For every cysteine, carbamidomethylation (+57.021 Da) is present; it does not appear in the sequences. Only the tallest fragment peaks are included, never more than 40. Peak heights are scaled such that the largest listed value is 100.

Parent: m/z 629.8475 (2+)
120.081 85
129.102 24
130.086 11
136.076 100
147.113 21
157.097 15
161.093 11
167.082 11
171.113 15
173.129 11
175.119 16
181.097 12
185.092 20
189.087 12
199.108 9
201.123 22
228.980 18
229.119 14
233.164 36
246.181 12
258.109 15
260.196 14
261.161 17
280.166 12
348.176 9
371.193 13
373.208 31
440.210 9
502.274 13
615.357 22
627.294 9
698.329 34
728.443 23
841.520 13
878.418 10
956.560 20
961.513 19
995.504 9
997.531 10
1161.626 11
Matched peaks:
| m/z | ion |
|---|---|
| 147.113 | y1 |
| 246.181 | y2 |
| 961.513 | y9 |
| 1161.626 | y11 |
| 185.092 | b2 |
| 129.102 | y1-H2O |
| 130.086 | y1-NH3 |
| 167.082 | b2-H2O |
| 280.166 | b3-H2O |
| 995.504 | b10-H2O |
| 157.097 | a2 |
Peptide: PSLSSILEADVK (90%)
Calculated mass: 1257.6816 Da | Precursor neutral mass: 1257.680 Da | Termini: one end was not made by the enzyme | Stretches of unproven order: S4-D10

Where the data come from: Conditions of this sample: organism: Metallosphaera javensis; material: whole cells; treatment: none (host monoculture). Protein cleavage by trypsin. Precursors were fragmented using HCD; instrument: Orbitrap Exploris 480.